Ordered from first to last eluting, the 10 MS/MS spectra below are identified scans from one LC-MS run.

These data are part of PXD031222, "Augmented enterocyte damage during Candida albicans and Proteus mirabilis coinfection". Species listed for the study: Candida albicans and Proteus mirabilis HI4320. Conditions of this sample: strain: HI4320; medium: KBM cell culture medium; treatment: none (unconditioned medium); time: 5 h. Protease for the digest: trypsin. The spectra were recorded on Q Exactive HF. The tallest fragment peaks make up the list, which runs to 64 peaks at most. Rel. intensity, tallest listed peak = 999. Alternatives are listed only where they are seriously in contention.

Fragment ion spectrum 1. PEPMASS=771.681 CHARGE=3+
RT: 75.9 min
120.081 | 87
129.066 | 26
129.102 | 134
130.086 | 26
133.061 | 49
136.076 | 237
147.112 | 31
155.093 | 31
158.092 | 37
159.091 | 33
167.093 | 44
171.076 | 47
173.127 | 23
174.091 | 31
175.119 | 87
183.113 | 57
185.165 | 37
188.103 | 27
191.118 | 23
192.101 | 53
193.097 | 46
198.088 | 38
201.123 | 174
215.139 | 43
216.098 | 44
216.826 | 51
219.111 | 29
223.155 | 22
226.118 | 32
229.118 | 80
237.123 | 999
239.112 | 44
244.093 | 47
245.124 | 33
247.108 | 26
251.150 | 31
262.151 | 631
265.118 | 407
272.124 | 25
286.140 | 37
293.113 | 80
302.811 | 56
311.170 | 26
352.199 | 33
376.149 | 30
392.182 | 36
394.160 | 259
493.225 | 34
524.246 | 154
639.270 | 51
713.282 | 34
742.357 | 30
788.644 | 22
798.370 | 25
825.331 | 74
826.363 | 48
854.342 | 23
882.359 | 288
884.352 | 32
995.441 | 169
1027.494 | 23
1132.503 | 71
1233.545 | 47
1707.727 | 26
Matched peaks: 237.123 (a2), 262.151 (y2), 265.118 (b2), 882.359 (y8), 394.160 (b3), 136.076 (imm(Y)), 201.123 (int LS), 995.441 (y9), 524.246 (y4), 120.081 (imm(F)), 175.119 (y1), 229.118 (int EV), 293.113 (int YE), 825.331 (y7), 1132.503 (y10), 183.113 (int LS-H2O), 639.270 (y5), 244.093 (int GGE), 1233.545 (y11), 216.098 (int TN), 239.112 (int TH), 198.088 (int TN-H2O), 158.092 (y1-NH3), 392.182 (int YEV), 493.225 (b4), 245.124 (y2-NH3), 352.199 (int THL), 251.150 (int HL), 376.149 (b3-H2O), 188.103 (int TN-CO), 1707.727 (y16), 247.108 (b2-H2O), 173.127 (int LS-CO), 223.155 (int HL-CO)
Match: TYEVLSTNGDTHLGGEDFDSR [99%]
PTMs: none
Molecular formula: C97H145N27O39
Taxon: Proteus mirabilis

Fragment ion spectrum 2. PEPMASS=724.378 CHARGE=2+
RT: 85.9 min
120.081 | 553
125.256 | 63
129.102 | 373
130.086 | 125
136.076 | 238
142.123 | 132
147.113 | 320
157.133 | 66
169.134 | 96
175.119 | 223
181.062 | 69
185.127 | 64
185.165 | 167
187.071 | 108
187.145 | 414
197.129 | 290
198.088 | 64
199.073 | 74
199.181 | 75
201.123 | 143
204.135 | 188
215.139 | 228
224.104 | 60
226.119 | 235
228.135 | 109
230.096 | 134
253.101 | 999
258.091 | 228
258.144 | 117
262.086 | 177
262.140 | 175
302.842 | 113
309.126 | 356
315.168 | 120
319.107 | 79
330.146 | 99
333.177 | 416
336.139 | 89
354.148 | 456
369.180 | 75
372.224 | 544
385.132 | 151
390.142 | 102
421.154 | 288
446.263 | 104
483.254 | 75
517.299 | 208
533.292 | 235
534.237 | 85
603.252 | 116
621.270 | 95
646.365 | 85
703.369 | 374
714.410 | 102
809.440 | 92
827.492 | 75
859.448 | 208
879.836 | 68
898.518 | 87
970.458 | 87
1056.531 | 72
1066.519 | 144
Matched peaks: 333.177 (y3), 187.145 (a2), 703.369 (y7), 129.102 (y1-H2O), 147.113 (y1), 197.129 (b2-H2O), 215.139 (b2), 517.299 (y5), 859.448 (y9), 262.140 (y2), 130.086 (y1-NH3), 315.168 (y3-H2O), 446.263 (y4), 319.107 (int NM(ox)G), 1056.531 (y11-CH4SO)
Match: ITLNM(ox)GVGEAIADK [99%]
PTMs: oxidation on M5
Molecular formula: C61H106N16O22S
Taxon: Proteus mirabilis

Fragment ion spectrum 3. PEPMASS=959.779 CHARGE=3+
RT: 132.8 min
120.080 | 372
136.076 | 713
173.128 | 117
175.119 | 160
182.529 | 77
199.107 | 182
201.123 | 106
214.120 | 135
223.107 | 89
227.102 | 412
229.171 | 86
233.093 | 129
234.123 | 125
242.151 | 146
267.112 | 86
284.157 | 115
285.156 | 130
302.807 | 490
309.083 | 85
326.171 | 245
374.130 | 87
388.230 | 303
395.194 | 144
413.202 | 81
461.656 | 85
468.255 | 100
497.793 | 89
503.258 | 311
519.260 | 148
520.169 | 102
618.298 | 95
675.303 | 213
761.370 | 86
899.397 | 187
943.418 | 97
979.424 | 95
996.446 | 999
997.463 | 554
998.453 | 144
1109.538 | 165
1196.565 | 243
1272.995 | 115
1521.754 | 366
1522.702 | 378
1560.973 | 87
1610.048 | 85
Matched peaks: 136.076 (imm(Y)), 227.102 (int PE), 120.080 (imm(F)), 503.258 (y4), 388.230 (y3), 326.171 (int PEV), 1196.565 (y11), 675.303 (y6), 899.397 (y8), 199.107 (int PE-CO), 1109.538 (y10), 175.119 (y1), 214.120 (int VN), 285.156 (int AVN), 233.093 (b2-H2O), 173.128 (int LS-CO), 201.123 (int LS), 520.169 (b5-NH3), 979.424 (y9-NH3), 223.107 (a2), 374.130 (int SDNG), 761.370 (y14²⁺), 413.202 (int PEVS)
Match: YSDNGSTLSAVNFPEVSLPSHGDDVNR [90%]
PTMs: none
Molecular formula: C122H185N35O46
Taxon: Proteus mirabilis

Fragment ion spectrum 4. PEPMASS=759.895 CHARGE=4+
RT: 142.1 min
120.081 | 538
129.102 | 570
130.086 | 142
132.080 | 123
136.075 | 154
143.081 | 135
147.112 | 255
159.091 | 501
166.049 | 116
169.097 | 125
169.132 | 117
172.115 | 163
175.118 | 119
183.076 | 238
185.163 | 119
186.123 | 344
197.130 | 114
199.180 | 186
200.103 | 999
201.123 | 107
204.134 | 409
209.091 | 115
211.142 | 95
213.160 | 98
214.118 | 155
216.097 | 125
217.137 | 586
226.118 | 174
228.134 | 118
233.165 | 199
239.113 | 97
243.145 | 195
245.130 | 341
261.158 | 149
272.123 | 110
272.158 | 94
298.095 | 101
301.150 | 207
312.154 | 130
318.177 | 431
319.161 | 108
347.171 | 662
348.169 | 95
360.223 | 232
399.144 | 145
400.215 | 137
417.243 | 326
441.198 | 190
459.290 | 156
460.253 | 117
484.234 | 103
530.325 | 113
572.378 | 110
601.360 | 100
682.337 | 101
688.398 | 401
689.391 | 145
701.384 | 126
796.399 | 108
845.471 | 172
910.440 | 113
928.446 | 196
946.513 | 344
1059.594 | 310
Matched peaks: 217.137 (a2), 129.102 (y1-H2O), 318.177 (y3), 204.134 (y2), 688.398 (y7), 186.123 (y2-H2O), 245.130 (b2), 417.243 (y4), 147.112 (y1), 301.150 (y3-NH3), 441.198 (int PVDE), 399.144 (int TC(cam)H), 130.086 (y1-NH3), 400.215 (y4-NH3), 312.154 (int PVD), 910.440 (b8-NH3), 530.325 (y5), 601.360 (y6), 272.158 (int SAI)
Match: MLNKPVDELNVITC(cam)HLGNGGSVSAIVNGK [90%]
PTMs: carbamidomethylation on C14
Molecular formula: C129H218N38O42S2
Taxon: Proteus mirabilis

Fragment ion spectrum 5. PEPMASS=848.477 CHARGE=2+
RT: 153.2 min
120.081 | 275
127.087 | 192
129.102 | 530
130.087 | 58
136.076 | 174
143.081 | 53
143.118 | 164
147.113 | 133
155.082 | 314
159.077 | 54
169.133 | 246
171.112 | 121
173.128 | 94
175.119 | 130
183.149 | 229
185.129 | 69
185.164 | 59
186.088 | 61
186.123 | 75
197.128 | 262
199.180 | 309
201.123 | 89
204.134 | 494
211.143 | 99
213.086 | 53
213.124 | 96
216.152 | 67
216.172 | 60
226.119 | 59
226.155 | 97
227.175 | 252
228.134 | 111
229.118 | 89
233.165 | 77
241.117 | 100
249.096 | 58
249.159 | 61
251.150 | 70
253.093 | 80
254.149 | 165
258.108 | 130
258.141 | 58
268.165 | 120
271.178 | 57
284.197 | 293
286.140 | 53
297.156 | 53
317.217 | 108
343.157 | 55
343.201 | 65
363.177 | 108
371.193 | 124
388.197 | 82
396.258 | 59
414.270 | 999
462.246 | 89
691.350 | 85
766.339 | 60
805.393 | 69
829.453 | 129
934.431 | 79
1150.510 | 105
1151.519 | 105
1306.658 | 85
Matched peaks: 414.270 (y4), 129.102 (y1-H2O), 204.134 (y2), 199.180 (a2), 284.197 (b3), 227.175 (b2), 147.113 (y1), 829.453 (y9), 268.165 (int GIP), 228.134 (int GLG), 317.217 (y3), 186.123 (y2-H2O), 396.258 (y4-H2O), 130.087 (y1-NH3), 286.140 (int LGD)
Match: ILGLGDQGIGGMGIPIGK [90%]
PTMs: none
Molecular formula: C75H130N20O22S
Taxon: Proteus mirabilis

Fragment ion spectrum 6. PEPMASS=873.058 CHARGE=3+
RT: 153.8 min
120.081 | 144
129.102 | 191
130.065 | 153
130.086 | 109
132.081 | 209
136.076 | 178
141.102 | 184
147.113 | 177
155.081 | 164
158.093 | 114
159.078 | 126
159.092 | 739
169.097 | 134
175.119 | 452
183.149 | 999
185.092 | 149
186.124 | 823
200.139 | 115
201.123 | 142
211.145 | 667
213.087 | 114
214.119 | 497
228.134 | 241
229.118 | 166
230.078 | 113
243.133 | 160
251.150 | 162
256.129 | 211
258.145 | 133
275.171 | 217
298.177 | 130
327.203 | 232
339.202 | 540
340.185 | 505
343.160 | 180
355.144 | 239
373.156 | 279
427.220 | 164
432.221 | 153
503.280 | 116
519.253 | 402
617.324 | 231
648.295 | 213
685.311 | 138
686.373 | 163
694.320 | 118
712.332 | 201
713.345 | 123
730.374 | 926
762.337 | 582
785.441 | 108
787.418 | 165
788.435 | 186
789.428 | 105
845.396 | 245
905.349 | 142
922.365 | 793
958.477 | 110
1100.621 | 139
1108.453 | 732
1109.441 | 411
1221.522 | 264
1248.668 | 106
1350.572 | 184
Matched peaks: 186.124 (a2), 922.365 (y7), 159.092 (imm(W)), 1108.453 (y8), 762.337 (y6), 340.185 (int PLE), 214.119 (b2), 175.119 (y1), 519.253 (y4), 373.156 (y6-NH3²⁺), 1221.522 (y9), 327.203 (b3), 648.295 (y5), 1350.572 (y10), 343.160 (int LND), 427.220 (int SPLE), 432.221 (y3), 905.349 (y7-NH3), 685.311 (b6), 298.177 (int SPL), 158.093 (y1-NH3)
Match: NVLNDEPGMSPLEIWC(cam)NESQER [99%]
PTMs: carbamidomethylation on C16
Molecular formula: C109H169N31O40S2
Taxon: Proteus mirabilis

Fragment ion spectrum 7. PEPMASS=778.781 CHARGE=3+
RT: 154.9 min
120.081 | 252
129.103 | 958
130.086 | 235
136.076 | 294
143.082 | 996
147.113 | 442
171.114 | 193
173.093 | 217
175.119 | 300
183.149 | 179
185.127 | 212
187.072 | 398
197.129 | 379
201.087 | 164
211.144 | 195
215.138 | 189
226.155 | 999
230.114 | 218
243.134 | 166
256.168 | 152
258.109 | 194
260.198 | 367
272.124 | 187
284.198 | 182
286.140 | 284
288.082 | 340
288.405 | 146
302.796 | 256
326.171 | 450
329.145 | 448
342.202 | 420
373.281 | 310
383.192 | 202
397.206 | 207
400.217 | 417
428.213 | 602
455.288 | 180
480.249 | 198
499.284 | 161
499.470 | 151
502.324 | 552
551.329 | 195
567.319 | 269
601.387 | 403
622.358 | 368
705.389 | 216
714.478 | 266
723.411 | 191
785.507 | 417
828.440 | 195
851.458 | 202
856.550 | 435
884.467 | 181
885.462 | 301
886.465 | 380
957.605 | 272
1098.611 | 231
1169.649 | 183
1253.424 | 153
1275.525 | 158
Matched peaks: 143.082 (b2), 129.103 (y1-H2O), 428.213 (b5), 502.324 (y4), 326.171 (int PLD), 329.145 (b4), 147.113 (y1), 856.550 (y8), 342.202 (int LVE), 400.217 (a5), 785.507 (y7), 601.387 (y5), 622.358 (int PKPLDA), 260.198 (y2), 373.281 (y3), 286.140 (int EGV), 957.605 (y9), 714.478 (y6), 130.086 (y1-NH3), 397.206 (int PLDA), 258.109 (int AEG), 272.124 (b3), 284.198 (int ALV), 455.288 (int LVEL), 256.168 (int GVV)
Match: AAEGVVPKPLDATQTAALVELLK [99%]
PTMs: none
Molecular formula: C105H180N26O33
Taxon: Proteus mirabilis

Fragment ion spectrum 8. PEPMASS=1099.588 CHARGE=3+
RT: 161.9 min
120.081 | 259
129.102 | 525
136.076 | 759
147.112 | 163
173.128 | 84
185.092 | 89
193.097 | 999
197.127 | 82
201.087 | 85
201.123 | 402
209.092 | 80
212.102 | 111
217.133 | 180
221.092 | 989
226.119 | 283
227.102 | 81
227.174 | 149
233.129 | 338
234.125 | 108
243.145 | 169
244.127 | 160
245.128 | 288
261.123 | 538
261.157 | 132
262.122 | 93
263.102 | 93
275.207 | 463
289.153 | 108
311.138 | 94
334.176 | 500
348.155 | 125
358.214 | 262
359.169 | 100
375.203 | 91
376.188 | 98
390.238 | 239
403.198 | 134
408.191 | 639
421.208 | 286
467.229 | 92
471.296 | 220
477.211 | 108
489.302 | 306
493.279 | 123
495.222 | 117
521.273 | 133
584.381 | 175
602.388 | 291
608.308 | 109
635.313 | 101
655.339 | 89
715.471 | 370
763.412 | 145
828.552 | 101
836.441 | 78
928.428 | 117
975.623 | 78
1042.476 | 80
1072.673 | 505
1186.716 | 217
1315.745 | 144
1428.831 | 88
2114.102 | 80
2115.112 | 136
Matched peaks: 193.097 (a2), 221.092 (b2), 136.076 (imm(Y)), 408.191 (int PYF), 261.123 (int PY), 129.102 (y1-H2O), 1072.673 (y9), 334.176 (b3), 275.207 (y2), 201.123 (int LS), 715.471 (y6), 233.129 (int PY-CO), 489.302 (y4), 602.388 (y5), 245.128 (int PF), 421.208 (b4), 358.214 (int PFI), 120.081 (imm(F)), 390.238 (y3), 471.296 (y4-H2O), 1186.716 (y10), 217.133 (int PF-CO), 584.381 (y5-H2O), 243.145 (int NK), 147.112 (y1), 244.127 (int DK), 227.174 (int IL), 763.412 (int PYFINK), 403.198 (b4-H2O), 521.273 (int PYFI), 261.157 (int FI), 348.155 (int SPY), 495.222 (int SPYF), 212.102 (int NP), 635.313 (int PYFIN), 828.552 (y7), 359.169 (int NPF), 311.138 (int YF), 375.203 (int FIN), 185.092 (int SP), 1428.831 (y12), 201.087 (int AE), 173.128 (int LS-CO), 227.102 (int PE), 209.092 (int PE-H2O), 975.623 (y8)
Match: GYLSPYFINKPETGTAELENPFILLVDKK [99%]
PTMs: none
Molecular formula: C155H238N34O45
Taxon: Proteus mirabilis

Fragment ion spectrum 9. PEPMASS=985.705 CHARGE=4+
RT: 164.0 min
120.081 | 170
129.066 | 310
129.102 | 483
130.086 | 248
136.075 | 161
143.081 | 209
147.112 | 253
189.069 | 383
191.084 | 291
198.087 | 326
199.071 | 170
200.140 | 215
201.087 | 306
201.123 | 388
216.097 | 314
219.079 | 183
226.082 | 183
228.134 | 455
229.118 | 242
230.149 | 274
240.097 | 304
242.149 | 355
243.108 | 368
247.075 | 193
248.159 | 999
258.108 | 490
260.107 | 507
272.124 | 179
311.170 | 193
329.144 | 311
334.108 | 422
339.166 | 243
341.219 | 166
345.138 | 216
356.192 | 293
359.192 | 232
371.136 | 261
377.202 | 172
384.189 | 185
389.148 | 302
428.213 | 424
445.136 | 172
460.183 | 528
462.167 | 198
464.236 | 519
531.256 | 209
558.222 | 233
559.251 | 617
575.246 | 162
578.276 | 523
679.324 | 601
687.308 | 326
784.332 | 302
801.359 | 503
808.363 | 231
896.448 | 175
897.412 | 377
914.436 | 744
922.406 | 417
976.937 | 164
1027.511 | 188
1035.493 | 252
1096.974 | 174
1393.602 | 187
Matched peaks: 248.159 (y2), 914.436 (b9), 559.251 (b6), 679.324 (y6), 460.183 (b5), 578.276 (y5), 464.236 (y4), 260.107 (b3), 801.359 (b8), 258.108 (int EQ), 129.102 (y1-H2O), 228.134 (int VQ), 428.213 (int EAVQ), 334.108 (int SMD), 922.406 (y8), 201.123 (int DL-CO), 189.069 (b2), 897.412 (b9-NH3), 243.108 (int QN), 242.149 (int LQ), 198.087 (int QS-H2O), 687.308 (b7), 216.097 (int QS), 329.144 (int GAEA), 129.066 (int GA), 201.087 (int AE), 240.097 (int EQ-H2O), 784.332 (b8-NH3), 389.148 (b4), 356.192 (int QNL), 191.084 (int SM-CO), 230.149 (y2-H2O), 371.136 (b4-H2O), 147.112 (y1), 1035.493 (y9), 130.086 (y1-NH3), 229.118 (int DL), 359.192 (y3-H2O), 808.363 (y7), 345.138 (int NET), 200.140 (int VQ-CO), 531.256 (a6), 462.167 (int QSMD), 247.075 (int MD), 1027.511 (b10), 219.079 (int SM), 272.124 (int AEA), 1096.974 (y18-NH3²⁺), 377.202 (y3), 341.219 (int NLL), 976.937 (y16²⁺)
Match: MGAEAVQNLLQSMDLEQEC(cam)ETLREELNETNSETK [99%]
PTMs: carbamidomethylation on C19
Molecular formula: C159H263N45O65S3
Taxon: Proteus mirabilis

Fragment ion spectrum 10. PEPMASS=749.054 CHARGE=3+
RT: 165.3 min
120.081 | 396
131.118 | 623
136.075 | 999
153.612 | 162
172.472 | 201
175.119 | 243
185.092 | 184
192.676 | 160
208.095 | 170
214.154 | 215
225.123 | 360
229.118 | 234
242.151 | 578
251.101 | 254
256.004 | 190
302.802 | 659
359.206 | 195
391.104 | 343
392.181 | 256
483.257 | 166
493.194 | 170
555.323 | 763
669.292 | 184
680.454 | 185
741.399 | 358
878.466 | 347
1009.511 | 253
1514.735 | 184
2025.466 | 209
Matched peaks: 136.075 (imm(Y)), 555.323 (y5), 242.151 (b2), 225.123 (b2-NH3), 741.399 (y6), 878.466 (y7), 392.181 (int LDY), 1009.511 (y8), 175.119 (y1), 229.118 (int LD), 214.154 (a2), 359.206 (y3), 185.092 (int PS), 493.194 (int DYVD)
Match: LQLDYVDLYLMHWPVPSR [90%]
PTMs: none
Molecular formula: C106H157N25O27S
Taxon: Proteus mirabilis